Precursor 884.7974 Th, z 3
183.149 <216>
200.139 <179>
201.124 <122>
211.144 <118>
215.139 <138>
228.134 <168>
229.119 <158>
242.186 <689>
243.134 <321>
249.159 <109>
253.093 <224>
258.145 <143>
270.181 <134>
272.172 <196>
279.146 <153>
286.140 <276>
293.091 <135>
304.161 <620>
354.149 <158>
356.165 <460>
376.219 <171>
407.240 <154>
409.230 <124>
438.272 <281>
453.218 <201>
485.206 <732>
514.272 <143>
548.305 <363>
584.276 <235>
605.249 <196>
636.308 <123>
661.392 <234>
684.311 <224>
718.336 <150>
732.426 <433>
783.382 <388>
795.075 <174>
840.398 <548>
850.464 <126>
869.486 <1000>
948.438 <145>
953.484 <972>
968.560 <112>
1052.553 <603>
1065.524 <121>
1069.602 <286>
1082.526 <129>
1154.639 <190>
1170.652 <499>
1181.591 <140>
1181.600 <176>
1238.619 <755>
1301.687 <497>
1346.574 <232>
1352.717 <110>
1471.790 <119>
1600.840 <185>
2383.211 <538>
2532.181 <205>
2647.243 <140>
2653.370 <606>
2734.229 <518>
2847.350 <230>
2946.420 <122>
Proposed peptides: {"[Carbamidomethyl]-VIHDNFGIVEGLMTTVHAITATQK": "50%", "VIH[Carbamidomethyl]DNFGIVEGLMTTVHAITATQK": "15%"}
Observed mass: 2651.370 Da
Assigned peaks for the first candidate: {"internal-TV": 201.12, "internal-IT": 215.14, "internal-VE": 229.12, "a_2": 242.19, "internal-HD": 253.09, "y_2-NH3": 258.15, "b_2": 270.18, "internal-VEG": 286.14, "y_3": 376.22, "b_3": 407.24, "y_5": 548.31, "b_5": 636.31, "y_6": 661.39, "y_7": 732.43, "b_6": 783.38, "y_22³⁺": 795.08, "b_7": 840.40, "y_16²⁺": 850.46, "y_8": 869.49, "b_8": 953.48, "y_9": 968.56, "b_9": 1052.55, "y_10": 1069.60, "y_11": 1170.65, "b_10": 1181.59, "b_11": 1238.62, "y_12": 1301.69, "y_14": 1471.79, "y_15": 1600.84, "y_22": 2383.21}

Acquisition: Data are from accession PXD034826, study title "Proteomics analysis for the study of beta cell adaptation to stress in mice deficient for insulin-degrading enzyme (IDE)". The sample material stems from Mus musculus. Conditions of this sample: strain: NOD; material: pancreatic islets. The protein sample was treated with trypsin for digestion. The instrument in this experiment was timsTOF. Fragment peaks have been charge-reduced to 1+ wherever their charge could be determined.